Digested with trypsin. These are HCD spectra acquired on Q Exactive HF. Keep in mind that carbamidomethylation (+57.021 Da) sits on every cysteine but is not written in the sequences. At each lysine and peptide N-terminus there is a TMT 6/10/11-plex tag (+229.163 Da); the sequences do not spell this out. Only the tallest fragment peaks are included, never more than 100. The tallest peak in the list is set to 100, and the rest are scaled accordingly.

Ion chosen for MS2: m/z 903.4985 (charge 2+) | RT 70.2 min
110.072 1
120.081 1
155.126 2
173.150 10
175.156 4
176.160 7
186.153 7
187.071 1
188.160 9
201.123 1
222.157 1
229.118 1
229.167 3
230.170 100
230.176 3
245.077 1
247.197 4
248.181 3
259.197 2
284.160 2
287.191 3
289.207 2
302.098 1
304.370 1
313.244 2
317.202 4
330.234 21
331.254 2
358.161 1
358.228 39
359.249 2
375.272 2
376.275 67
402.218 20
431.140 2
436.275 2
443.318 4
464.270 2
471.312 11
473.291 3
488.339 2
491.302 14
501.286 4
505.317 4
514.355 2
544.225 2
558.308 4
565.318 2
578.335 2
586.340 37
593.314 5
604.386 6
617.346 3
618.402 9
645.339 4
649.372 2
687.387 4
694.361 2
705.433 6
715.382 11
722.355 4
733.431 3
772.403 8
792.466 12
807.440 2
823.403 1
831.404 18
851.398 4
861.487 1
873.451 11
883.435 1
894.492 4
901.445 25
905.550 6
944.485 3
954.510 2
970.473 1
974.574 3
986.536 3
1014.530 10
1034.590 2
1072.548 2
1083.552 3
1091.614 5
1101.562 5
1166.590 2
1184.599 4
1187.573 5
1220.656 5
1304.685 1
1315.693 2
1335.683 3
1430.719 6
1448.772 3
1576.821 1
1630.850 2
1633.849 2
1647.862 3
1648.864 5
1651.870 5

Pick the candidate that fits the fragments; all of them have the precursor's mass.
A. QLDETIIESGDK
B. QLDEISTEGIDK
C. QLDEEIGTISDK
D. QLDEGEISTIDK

Answer: D

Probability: 99%
Assigned peaks:
mz,ion
230.170,cleaved tag
376.275,y1
358.228,b1
586.340,b3
901.445,b6
330.234,a1
491.302,y2
792.466,y5
471.312,b2
715.382,b4
873.451,a6
1014.530,b7
772.403,b5
1430.719,b11
905.550,y6
705.433,y4
604.386,y3
1101.562,b8
1091.614,y8
1220.656,y9
1184.599,b9-H2O
443.318,a2
687.387,a4
894.492,p-H2O++
1335.683,y10
1083.552,b8-H2O
1448.772,y11
473.291,y2-H2O
986.536,a7
359.249,y1-NH3
431.140,int(DEGE)
1315.693,b10
1034.590,y7
229.118,int(LD)
883.435,b6-H2O
245.077,int(DE)
302.098,int(DEG)
187.071,int(EG)
201.123,int(IS)
358.161,int(LDE)
Looks chimeric with: GDVGSADIQDLEK (2+), giving b2 402.218, b3 501.286, y2 505.317, b4 558.308, y3 618.402, b5 645.339, y4 733.431, b7 831.404, y5 861.487, b8 944.485, y6 974.574, b9 1072.548, b10 1187.573, y10 1304.685